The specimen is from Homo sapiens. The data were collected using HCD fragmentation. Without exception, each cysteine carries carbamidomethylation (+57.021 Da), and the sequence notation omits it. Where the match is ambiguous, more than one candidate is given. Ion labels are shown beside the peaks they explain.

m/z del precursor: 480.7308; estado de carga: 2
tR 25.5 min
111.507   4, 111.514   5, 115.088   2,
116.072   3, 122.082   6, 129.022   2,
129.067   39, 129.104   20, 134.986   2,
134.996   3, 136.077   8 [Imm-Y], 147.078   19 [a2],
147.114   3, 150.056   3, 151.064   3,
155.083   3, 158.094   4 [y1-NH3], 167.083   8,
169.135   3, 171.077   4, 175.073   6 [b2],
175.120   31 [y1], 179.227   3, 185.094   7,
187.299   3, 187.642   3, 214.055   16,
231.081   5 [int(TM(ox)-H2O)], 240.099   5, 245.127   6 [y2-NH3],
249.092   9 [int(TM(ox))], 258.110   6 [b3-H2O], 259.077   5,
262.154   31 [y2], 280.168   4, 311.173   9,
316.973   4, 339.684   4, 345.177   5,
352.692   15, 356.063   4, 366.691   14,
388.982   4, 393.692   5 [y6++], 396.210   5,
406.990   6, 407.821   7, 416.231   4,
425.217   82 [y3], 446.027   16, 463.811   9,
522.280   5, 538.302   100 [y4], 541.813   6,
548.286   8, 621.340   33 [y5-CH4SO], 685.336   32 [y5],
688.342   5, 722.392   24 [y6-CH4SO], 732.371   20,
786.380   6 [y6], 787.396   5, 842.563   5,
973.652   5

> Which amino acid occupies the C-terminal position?
Arginine (R).

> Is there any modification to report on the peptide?
Yes, this peptide carries oxidation on M4.

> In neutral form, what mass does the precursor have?
Subtract 1.00728 from the m/z and multiply the result by 2: 959.447 Da.

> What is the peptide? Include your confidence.
#1 SSTM(ox)LYSR [secure, 99%]

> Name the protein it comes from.
Rho guanine nucleotide exchange factor 26 (ARHGEF26, Q96DR7), residues 730 to 737.

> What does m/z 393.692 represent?
That peak, m/z 393.692, is y6++: the last 6 residues (TMLYSR), charge 2+.

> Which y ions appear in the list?
y1, y2, y3, y4, y5 and y6.